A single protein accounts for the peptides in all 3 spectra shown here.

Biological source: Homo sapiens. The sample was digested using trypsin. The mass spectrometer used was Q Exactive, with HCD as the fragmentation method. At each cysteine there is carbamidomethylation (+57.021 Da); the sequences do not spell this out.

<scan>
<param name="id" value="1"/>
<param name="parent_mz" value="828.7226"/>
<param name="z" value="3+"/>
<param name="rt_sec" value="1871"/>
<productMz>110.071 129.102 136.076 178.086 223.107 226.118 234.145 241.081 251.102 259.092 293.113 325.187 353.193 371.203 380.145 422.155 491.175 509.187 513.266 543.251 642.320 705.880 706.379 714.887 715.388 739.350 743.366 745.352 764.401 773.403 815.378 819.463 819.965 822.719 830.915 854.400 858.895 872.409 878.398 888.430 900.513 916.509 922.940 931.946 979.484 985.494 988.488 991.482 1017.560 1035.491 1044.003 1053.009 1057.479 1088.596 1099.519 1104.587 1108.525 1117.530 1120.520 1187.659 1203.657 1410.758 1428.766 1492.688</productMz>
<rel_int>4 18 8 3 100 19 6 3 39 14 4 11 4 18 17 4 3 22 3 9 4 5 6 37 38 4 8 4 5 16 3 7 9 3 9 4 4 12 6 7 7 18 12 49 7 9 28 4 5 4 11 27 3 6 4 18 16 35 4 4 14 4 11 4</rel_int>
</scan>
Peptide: SYEEISDDERFKIETVGDHSK, 99%
Explained peaks: 110.071 [imm. H]; 129.102 [y1-H2O+]; 136.076 [imm. Y]; 223.107 [a2+]; 234.145 [y2+]; 241.081 [internal EE-H2O]; 251.102 [b2+]; 259.092 [internal EE]; 293.113 [internal YE]; 353.193 [y3-H2O+]; 371.203 [y3+]; 380.145 [b3+]; 422.155 [internal YEE]; 491.175 [b4-H2O+]; 509.187 [b4+]; 543.251 [y5+]; 642.320 [y6+]; 743.366 [y7+]; 745.352 [y19+++]; 764.401 [y13-H2O++]; 773.403 [y13++]; 822.719 [prec-H2O+++]; 830.915 [y14++]; 854.400 [y8-H2O+]; 872.409 [y8+]; 888.430 [y15++]; 922.940 [y16-H2O++]; 931.946 [y16++]; 979.484 [y17-H2O++]; 985.494 [y9+]; 988.488 [y17++]; 1044.003 [y18-H2O++]; 1053.009 [y18++]; 1057.479 [b18++]; 1108.525 [y19-H2O++]; 1117.530 [y19++]

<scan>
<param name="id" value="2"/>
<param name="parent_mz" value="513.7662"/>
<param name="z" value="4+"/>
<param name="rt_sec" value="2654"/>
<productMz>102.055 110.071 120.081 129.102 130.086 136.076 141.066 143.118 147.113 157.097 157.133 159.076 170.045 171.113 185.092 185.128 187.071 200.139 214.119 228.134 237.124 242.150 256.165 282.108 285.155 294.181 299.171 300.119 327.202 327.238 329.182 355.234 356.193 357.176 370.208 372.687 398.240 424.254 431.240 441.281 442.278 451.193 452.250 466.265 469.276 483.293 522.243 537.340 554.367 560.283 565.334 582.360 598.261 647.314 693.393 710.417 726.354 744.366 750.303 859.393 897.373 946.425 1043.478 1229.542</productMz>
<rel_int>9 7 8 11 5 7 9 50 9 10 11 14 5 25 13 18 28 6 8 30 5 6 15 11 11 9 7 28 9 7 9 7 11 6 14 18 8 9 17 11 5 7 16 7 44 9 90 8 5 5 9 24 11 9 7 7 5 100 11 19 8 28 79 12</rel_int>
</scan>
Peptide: IAAVNLAGIGEPSDPSEHFK, 99%
Explained peaks: 102.055 [imm. E]; 110.071 [imm. H]; 120.081 [imm. F]; 129.102 [y1-H2O+]; 130.086 [y1-NH3+]; 143.118 [internal AV-CO]; 147.113 [y1+]; 157.097 [internal PS-CO]; 157.133 [a2+]; 159.076 [internal GE-CO]; 171.113 [internal AV]; 185.092 [internal PS]; 185.128 [b2+]; 187.071 [internal GE]; 200.139 [internal NL-CO]; 214.119 [internal VN]; 228.134 [internal NL]; 242.150 [internal AAV]; 256.165 [b3+]; 282.108 [internal PSD-H2O]; 285.155 [internal AVN]; 294.181 [y2+]; 299.171 [internal NLA]; 300.119 [internal PSD]; 327.202 [internal VNL]; 327.238 [a4+]; 355.234 [b4+]; 356.193 [internal AAVN]; 357.176 [internal GIGE]; 372.687 [y6++]; 398.240 [internal AVNL]; 431.240 [y3+]; 441.281 [a5+]; 451.193 [internal PSEH]; 452.250 [b5-NH3+]; 469.276 [b5+]; 522.243 [y9++]; 554.367 [a6+]; 560.283 [y4+]; 565.334 [b6-NH3+]; 582.360 [b6+]; 598.261 [internal PSEHF]; 647.314 [y5+]; 693.393 [b8-NH3+]; 710.417 [b8+]; 726.354 [y6-H2O+]; 744.366 [y6+]; 859.393 [y7+]; 946.425 [y8+]; 1043.478 [y9+]; 1229.542 [y11+]

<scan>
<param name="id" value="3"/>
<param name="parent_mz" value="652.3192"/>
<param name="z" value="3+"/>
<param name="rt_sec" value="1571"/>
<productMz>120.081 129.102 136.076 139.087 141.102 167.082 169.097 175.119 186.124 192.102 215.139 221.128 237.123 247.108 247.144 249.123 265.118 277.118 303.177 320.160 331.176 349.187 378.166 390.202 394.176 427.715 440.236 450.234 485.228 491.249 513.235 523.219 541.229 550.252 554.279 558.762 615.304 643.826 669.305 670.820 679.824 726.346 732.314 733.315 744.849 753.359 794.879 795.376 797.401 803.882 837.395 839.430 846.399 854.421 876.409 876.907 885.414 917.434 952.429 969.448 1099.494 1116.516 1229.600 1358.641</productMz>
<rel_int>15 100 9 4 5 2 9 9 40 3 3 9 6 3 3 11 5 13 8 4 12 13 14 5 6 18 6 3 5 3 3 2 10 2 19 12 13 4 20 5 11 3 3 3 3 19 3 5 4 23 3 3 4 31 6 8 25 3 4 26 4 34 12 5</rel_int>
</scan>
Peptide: GKYTFEIFDGKDNHQR, 99%
Explained peaks: 120.081 [imm. F]; 136.076 [imm. Y]; 169.097 [b2-NH3+]; 175.119 [y1+]; 186.124 [b2+]; 221.128 [internal TF-CO]; 237.123 [internal YT-CO]; 247.108 [internal YT-H2O]; 249.123 [internal TF]; 265.118 [internal YT]; 277.118 [internal FE]; 303.177 [y2+]; 331.176 [b3-H2O+]; 349.187 [b3+]; 378.166 [internal TFE]; 390.202 [y6-H2O++]; 427.715 [y7++]; 440.236 [y3+]; 450.234 [b4+]; 485.228 [y8++]; 491.249 [internal TFEI]; 541.229 [internal YTFE]; 550.252 [y9-NH3++]; 554.279 [y4+]; 558.762 [y9++]; 615.304 [y10++]; 643.826 [b11++]; 669.305 [y5+]; 670.820 [y11-H2O++]; 679.824 [y11++]; 726.346 [b6+]; 744.849 [y12-NH3++]; 753.359 [y12++]; 794.879 [y13-H2O++]; 795.376 [y13-NH3++]; 797.401 [y6+]; 803.882 [y13++]; 837.395 [y7-NH3+]; 839.430 [b7+]; 854.421 [y7+]; 876.409 [y14-H2O++]; 876.907 [y14-NH3++]; 885.414 [y14++]; 952.429 [y8-NH3+]; 969.448 [y8+]; 1099.494 [y9-NH3+]; 1116.516 [y9+]; 1229.600 [y10+]; 1358.641 [y11+]

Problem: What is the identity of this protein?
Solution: Myomesin-2 (MYOM2, P54296).

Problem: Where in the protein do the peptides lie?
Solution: IAAVNLAGIGEPSDPSEHFK (785-804), SYEEISDDERFKIETVGDHSK (946-966), GKYTFEIFDGKDNHQR (1299-1314).

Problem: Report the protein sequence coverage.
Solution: Together they cover 57 out of 1465 residues (4%).